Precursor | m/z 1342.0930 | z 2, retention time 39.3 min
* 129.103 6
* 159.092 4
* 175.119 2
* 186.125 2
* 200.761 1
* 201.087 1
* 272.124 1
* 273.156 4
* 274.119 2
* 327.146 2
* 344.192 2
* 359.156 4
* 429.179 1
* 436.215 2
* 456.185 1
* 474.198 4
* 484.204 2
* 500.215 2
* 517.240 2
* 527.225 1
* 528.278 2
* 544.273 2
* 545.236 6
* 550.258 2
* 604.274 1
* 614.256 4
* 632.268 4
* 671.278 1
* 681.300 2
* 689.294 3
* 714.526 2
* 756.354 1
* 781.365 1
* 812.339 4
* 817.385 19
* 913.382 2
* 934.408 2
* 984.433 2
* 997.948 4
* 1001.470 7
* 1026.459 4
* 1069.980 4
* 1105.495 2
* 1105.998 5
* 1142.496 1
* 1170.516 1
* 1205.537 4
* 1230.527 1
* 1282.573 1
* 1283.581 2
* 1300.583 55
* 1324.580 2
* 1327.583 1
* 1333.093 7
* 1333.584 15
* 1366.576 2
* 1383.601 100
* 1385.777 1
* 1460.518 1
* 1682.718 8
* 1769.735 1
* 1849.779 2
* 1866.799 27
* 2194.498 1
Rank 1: WSAEASGKPSPSDPGSGTATMMNSSSR
Assignment confidence: 99%
Modifications: none
Molecular formula: C108H171N33O43S2
Precursor mass error: +2.4 ppm
Matched intensity: 91%
Backbone bonds with an ion: 17 of 26
Neutral mass: 2682.171 Da
Stretches of unproven order: W1-S2, A3-E4, P11-D13, P14-S16, G17-T18
Ion assignments: W immonium at 159.09 | y(1) at 175.12 | int GK at 186.13 | int AE at 201.09 | int AEA at 272.12 | int SGK at 273.16 | b(2) at 274.12 | b(3)-H2O at 327.15 | int ASGK at 344.19 | int SAEA at 359.16 | y(4) at 436.22 | b(4)-H2O at 456.19 | b(4) at 474.20 | int PSPSD at 484.20 | a(5) at 517.24 | b(5)-H2O at 527.23 | b(5) at 545.24 | y(5) at 550.26 | a(6) at 604.27 | b(6)-H2O at 614.26 | b(6) at 632.27 | b(7)-H2O at 671.28 | y(6) at 681.30 | b(7) at 689.29 | y(7) at 812.34 | b(8) at 817.39 | y(8) at 913.38 | y(9) at 984.43 | y(20)(2+) at 997.95 | b(10) at 1001.47 | y(21)(2+) at 1026.46 | y(22)(2+) at 1069.98 | y(23)(2+) at 1105.50 | y(11) at 1142.50 | y(25)(2+) at 1205.54 | b(13)-H2O at 1282.57 | b(13)-H2O iso1 at 1283.58 | b(13) at 1300.58 | precursor-H2O(2+) at 1333.09 | precursor-NH3(2+) at 1333.58 | y(14)-NH3 at 1366.58 | y(14) at 1383.60 | y(17) at 1682.72 | y(18) at 1769.74 | y(19)-NH3 at 1849.78 | y(19) at 1866.80

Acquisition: The sample was taken from Homo sapiens. Sample conditions: material: kidney tissue; method: LC-MS/MS, Q Exactive HF. Peptides were produced with trypsin as the protease. Fragmentation method: HCD.